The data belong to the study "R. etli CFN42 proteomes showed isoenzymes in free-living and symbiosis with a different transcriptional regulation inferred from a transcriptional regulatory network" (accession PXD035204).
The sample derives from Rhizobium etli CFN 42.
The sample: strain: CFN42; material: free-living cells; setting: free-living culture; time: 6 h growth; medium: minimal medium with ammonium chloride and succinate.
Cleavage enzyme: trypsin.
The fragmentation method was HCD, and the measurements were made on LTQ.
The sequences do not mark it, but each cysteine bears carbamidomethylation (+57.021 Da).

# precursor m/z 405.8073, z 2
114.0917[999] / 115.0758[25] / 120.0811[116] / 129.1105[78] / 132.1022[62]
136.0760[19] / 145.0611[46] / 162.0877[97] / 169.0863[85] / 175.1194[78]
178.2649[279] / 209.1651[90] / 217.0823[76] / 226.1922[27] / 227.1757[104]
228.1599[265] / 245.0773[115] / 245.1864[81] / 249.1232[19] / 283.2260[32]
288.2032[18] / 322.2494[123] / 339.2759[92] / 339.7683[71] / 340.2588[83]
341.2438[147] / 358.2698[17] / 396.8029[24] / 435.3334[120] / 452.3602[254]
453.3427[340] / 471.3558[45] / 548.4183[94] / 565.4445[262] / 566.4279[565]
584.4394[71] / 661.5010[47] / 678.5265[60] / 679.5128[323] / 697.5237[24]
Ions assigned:
ion	m/z
y1	132.1022
y2	245.1864
y3	358.2698
y4	471.3558
y5	584.4394
y6	697.5237
b2	227.1757
b3	340.2588
b4	453.3427
b5	566.4279
b6	679.5128
y1-H2O	114.0917
b2-H2O	209.1651
b3-H2O	322.2494
b4-H2O	435.3334
b5-H2O	548.4183
b6-H2O	661.5010
parent-H2O++	396.8029
Match: LLILLIL (0.10); or LLLLLLL (0.10); or LILLILI (0.10); or ILLLLLL (0.10)
Leucine and isoleucine cannot be told apart here.